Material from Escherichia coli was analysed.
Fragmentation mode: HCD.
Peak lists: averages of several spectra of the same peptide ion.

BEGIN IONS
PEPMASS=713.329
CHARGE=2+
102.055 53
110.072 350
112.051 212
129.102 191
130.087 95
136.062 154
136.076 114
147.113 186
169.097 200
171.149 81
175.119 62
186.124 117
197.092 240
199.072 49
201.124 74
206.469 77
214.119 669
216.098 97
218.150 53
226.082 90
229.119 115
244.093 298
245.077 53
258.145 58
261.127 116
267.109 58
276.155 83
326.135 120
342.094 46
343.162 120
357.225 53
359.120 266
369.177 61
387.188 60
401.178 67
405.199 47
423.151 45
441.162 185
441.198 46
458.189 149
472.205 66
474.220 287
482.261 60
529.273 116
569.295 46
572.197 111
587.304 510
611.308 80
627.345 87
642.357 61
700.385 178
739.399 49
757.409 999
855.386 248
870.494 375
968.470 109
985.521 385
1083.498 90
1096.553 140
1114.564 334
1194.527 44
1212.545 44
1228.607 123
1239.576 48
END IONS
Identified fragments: 147.11 y1 +K, 276.16 y2 +E, 405.20 y3 +E, 572.20 y4 +S[Phospho], 855.39 y7 +GLL, 968.47 y8 +L, 1083.50 y9 +D, 1212.55 y10 +E, 214.12 b2 +VN, 343.16 b3 +E, 458.19 b4 +D, 129.10 y1-18, 130.09 y1-17, 258.15 y2-18, 387.19 y3-18, 474.22 y4-98, 587.30 y5-98, 700.39 y6-98, 757.41 y7-98, 870.49 y8-98, 985.52 y9-98, 1114.56 y10-98, 1194.53 y10-18, 1228.61 y11-98, 197.09 b2-17, 326.14 b3-17, 441.16 b4-17, 186.12 a2, 201.12 DL-28 internal, 216.10 NE-28 internal, 226.08 NE-18 internal, 229.12 DL internal, 244.09 NE internal, 245.08 ED internal, 359.12 NED internal, 472.21 NEDL internal, 102.06 imm(E)
Suggested sequence: VNEDLGLLS[Phospho]EEK - 99%
Chemical formula: C57H97N14O26P
Calculated monoisotopic mass: 1424.6436 Da
Intensity explained: 74%
Backbone bonds with an ion: 8 of 11